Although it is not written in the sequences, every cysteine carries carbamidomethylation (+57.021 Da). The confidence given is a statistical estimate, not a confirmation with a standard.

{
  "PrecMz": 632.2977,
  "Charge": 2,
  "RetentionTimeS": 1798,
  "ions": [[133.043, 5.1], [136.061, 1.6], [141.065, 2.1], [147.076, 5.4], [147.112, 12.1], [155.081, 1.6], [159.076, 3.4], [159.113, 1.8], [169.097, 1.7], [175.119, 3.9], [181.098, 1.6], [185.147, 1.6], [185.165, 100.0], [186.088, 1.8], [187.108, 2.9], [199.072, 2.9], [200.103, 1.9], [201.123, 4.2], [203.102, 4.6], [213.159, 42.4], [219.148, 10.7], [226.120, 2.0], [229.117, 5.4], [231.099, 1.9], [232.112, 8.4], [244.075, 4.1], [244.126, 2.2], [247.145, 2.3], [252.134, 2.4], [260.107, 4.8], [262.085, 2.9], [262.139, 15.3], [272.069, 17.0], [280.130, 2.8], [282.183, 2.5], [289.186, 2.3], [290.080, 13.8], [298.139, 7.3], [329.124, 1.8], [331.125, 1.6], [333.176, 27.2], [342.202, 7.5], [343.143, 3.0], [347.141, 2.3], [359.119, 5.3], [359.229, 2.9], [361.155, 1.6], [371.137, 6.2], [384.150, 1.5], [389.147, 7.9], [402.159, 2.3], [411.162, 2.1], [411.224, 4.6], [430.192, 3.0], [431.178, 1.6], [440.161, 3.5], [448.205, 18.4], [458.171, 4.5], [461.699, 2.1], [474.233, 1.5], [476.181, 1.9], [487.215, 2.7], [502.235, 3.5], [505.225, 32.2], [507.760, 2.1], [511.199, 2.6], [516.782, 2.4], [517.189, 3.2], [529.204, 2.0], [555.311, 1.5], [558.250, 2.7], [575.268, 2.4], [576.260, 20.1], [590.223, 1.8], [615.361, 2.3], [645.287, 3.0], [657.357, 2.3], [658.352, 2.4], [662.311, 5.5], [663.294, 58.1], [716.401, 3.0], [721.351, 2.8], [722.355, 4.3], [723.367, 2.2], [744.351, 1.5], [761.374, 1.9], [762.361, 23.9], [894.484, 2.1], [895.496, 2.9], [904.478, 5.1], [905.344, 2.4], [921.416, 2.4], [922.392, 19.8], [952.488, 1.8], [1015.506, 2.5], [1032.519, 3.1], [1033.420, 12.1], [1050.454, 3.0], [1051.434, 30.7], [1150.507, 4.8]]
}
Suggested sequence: LVECVSAGN(+0.98)ADK
Match confidence: confident, 99%
Mods: deamidation on N9 | Molecular formula: C51H86N14O21S | Theoretical neutral mass: 1262.5813 Da | Matched intensity: 77% | Cleavages seen: 11 of 11 | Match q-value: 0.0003 | Protein match: Putative NADH dehydrogenase/NAD(P)H nitroreductase Rmet_1009 (rutE, Q1LPN1) | Location: 65-76 | Neutral mass: 1262.581 Da | Order not fixed by the main ion series: none
Ion assignments: 133.043: Imm-C(cam), 141.065: internal-SA-H2O, 147.112: y1, 159.076: internal-SA, 159.113: internal-VS-CO, 169.097: internal-VS-H2O, 185.165: a2, 187.108: internal-VS, 201.123: internal-VE-CO, 213.159: b2, 229.117: internal-VE, 232.112: internal-CV-CO, 244.126: y2-H2O, 260.107: internal-CV, 262.085: internal-EC-CO, 262.139: y2, 272.069: internal-EC-H2O, 290.080: internal-EC, 331.125: internal-SAGN(+0.98), 333.176: y3, 342.202: b3, 347.141: internal-CVS, 359.119: internal-GN(+0.98)AD, 371.137: internal-VEC-H2O, 389.147: internal-VEC, 430.192: y4-H2O, 431.178: y4-NH3, 448.205: y4, 461.699: y9++, 476.181: internal-ECVS, 487.215: y5-H2O, 502.235: b4, 505.225: y5, 558.250: y6-H2O, 576.260: y6, 645.287: y7-H2O, 663.294: y7, 744.351: y8-H2O, 762.361: y8, 922.392: y9, 1033.420: y10-H2O, 1051.434: y10, 1150.507: y11

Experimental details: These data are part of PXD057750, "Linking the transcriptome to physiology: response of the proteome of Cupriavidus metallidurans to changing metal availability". The sample comes from Cupriavidus metallidurans CH34. Experimental condition: medium: Tris-buffered mineral salt medium with sodium gluconate. Proteins were digested with trypsin. Acquired on Orbitrap Exploris 480 with HCD.